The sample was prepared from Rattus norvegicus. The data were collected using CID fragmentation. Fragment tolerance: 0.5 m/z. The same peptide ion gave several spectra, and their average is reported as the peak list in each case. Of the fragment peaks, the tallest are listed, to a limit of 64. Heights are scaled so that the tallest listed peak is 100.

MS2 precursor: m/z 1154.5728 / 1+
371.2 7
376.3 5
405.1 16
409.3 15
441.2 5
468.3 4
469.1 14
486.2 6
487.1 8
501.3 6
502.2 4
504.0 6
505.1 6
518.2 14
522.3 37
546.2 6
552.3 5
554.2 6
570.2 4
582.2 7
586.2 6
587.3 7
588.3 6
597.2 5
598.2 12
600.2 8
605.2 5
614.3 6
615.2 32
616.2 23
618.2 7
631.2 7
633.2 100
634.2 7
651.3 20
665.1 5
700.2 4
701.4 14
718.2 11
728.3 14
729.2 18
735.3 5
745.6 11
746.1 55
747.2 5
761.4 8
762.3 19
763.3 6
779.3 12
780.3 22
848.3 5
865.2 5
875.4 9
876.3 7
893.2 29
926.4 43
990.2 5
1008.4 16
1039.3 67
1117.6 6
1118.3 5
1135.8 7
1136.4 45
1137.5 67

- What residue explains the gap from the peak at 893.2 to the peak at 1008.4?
  Gap of 115.2 observed, consistent with residue mass 115.0 for aspartate (D).

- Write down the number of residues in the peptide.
  9 residues long.

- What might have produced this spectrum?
  DIFQEIFDK (0.99)

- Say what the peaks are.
  633.2 -> b5 | 1039.3 -> y8 | 1137.5 -> precursor-NH3 | 746.1 -> b6 | 1136.4 -> precursor-H2O | 926.4 -> y7 | 522.3 -> y4 | 615.2 -> b5-H2O | 893.2 -> b7 | 651.3 -> y5 | 762.3 -> y6-NH3 | 1008.4 -> b8 | 409.3 -> y3 | 728.3 -> b6-H2O | 779.3 -> y6 | 718.2 -> a6 | 875.4 -> b7-H2O | 761.4 -> y6-H2O | 634.2 -> b5 isotope | 763.3 -> y6-NH3 isotope | 747.2 -> b6 isotope

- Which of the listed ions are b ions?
  b5, b6, b7 and b8.

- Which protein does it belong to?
  Isocitrate dehydrogenase [NADP], mitochondrial (Idh2, P56574), residues 264 to 272.